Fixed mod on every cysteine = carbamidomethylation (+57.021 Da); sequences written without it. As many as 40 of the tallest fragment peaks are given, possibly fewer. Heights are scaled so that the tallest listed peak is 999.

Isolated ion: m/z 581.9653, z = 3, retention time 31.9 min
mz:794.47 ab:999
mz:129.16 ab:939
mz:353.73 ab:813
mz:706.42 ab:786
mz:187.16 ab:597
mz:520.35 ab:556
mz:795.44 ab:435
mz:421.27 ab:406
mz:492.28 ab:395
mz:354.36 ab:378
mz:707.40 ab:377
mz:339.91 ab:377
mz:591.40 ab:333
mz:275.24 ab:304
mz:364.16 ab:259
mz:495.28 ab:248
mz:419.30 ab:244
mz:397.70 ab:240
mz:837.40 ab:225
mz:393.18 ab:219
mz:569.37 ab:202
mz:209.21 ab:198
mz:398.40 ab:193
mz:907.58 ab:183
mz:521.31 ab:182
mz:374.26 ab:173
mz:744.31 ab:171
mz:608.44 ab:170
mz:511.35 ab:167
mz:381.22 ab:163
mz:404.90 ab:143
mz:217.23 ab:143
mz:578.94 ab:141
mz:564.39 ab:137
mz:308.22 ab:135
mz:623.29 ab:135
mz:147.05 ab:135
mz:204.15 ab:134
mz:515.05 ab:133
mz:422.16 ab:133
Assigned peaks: 147.05: y1 +K; 204.15: y2 +G; 275.24: y3 +A; 374.26: y4 +V; 511.35: y5 +H; 794.47: y8 +PDA; 397.70: y8^2+; 907.58: y9 +I; 569.37: b5; 706.42: b6 +H; 353.73: b6^2+; 837.40: b7 +M; 419.30: b7^2+; 129.16: y1-H2O; 564.39: y6-H2O; 608.44: b11-H2O^2+; 187.16: a2; 707.40: b6 isotope; 795.44: y8 isotope
Peptide call: DVKPEHMIPDAHVAGK [0.99]
Mods: none
Elemental formula: C76H122N22O23S
Share of listed intensity explained: 59%
Bonds covered: 9 of 15
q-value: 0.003
Observed mass: 1742.874 Da
Order not fixed by the main ion series: D1-E5, P9-A11

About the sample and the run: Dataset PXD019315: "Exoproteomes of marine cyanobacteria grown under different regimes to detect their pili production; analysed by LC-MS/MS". Source species: Synechococcus sp. The study asks whether a type IV pilus helps marine picocyanobacteria stay suspended in the water column. Exoproteomes and cellular proteomes of wild-type Synechococcus sp. WH7803 were compared with a pili deletion mutant grown in ASW medium under optimal conditions. Sample details: strain: WH7803; genotype: wild type; medium: ASW medium. Proteins were cut into peptides with trypsin. MS instrument: Orbitrap Fusion | fragmentation: HCD. Fragment tolerance: 0.5 m/z.